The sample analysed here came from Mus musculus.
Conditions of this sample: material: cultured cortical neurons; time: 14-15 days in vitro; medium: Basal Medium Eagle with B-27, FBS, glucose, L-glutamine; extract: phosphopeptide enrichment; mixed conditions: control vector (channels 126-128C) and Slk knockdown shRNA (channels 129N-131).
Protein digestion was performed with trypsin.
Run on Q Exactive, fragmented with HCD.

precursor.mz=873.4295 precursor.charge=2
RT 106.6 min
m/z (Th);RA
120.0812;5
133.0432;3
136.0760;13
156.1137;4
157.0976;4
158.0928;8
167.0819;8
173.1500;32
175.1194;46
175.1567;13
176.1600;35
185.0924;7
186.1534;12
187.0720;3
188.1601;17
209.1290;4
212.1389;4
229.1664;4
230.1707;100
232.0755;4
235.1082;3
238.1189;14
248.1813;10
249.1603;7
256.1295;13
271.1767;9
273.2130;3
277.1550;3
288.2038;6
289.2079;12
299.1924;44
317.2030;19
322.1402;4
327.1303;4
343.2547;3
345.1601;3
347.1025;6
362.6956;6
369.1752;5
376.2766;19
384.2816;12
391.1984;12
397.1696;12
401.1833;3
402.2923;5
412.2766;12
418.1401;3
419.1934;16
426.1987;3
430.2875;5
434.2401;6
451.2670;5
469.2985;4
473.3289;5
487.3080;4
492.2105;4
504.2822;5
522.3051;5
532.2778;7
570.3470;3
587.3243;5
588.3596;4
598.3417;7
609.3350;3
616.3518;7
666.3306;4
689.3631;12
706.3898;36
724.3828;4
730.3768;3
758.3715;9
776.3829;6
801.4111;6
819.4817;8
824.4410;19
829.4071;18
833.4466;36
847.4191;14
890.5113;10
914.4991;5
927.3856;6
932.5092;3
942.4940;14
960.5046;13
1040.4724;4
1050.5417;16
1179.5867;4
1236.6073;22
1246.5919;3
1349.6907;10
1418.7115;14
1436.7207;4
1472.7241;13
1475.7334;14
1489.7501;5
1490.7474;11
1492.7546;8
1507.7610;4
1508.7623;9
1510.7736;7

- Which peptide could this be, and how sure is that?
  [+229.1629]-S[+79.9663]IGEC[+57.0215]ALPSAYIR 99%

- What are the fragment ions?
  175.12 is y1, 288.20 is y2, 451.27 is y3, 522.31 is y4, 609.34 is y5, 706.39 is y6, 819.48 is y7, 890.51 is y8, 1050.54 is y9, 1179.59 is y10, 1236.61 is y11, 1349.69 is y12, 397.17 is b1, 927.39 is b6, 1040.47 is b7, 158.09 is y1-NH3, 271.18 is y2-NH3, 434.24 is y3-NH3, 689.36 is y6-NH3, 412.28 is b2-H3PO4, 469.30 is b3-H3PO4, 598.34 is b4-H3PO4, 758.37 is b5-H3PO4, 829.41 is b6-H3PO4, 942.49 is b7-H3PO4, 369.18 is a1, 824.44 is parent-H3PO4^2+, 238.12 is int. PSA-H2O, 256.13 is int. PSA, 322.14 is int. SAY, 345.16 is int. C[+57.0215]AL, 347.10 is int. GEC[+57.0215], 418.14 is int. GEC[+57.0215]A, 419.19 is int. PSAY, 532.28 is int. PSAYI, 133.04 is immonium C(cam), 136.08 is immonium Y, 230.17 is intact tag

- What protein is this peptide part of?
  Garnl1 protein (Ralgapa1, B7ZNA3), residues 760 to 772.

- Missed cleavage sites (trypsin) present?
  None.